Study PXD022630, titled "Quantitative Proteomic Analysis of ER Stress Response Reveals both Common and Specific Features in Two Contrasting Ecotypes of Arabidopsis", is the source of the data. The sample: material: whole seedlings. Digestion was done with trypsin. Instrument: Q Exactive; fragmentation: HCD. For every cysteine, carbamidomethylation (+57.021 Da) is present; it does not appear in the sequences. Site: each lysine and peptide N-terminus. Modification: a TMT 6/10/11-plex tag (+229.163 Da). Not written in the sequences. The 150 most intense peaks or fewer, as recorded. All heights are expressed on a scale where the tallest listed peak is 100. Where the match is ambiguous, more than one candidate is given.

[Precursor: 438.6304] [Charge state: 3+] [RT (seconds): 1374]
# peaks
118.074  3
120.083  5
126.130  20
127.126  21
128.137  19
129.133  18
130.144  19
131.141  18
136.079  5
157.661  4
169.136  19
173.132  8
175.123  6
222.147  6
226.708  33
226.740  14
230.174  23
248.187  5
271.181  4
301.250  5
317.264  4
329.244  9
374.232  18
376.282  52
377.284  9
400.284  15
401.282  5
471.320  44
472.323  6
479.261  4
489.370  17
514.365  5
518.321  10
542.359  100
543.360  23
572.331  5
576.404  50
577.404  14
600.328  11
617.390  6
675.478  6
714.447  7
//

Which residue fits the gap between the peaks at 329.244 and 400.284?
The difference is 71.040, which corresponds to alanine (A), residue mass 71.037.

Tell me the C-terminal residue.
The residue is lysine (K).

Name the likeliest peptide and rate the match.
VAAAPVSIK
Confidence: very high, 99%

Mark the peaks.
reporter ion = 126.130 | reporter ion = 127.126 | reporter ion = 128.137 | reporter ion = 129.133 | reporter ion = 130.144 | reporter ion = 131.141 | cleaved tag = 230.174 | a1 = 301.250 | b1 = 329.244 | y1 = 376.282 | y1 M+1 = 377.284 | b2 = 400.284 | b2 M+1 = 401.282 | b3 = 471.320 | b3 M+1 = 472.323 | y2 = 489.370 | a4 = 514.365 | b4 = 542.359 | b4 M+1 = 543.360 | y3 = 576.404 | y3 M+1 = 577.404 | y4 = 675.478

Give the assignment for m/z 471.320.
The ion observed at m/z 471.320 is b3. It represents the first 3 residues (VAA), charge 1+.

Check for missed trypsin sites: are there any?
None were missed.

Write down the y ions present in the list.
y1, y2, y3 and y4.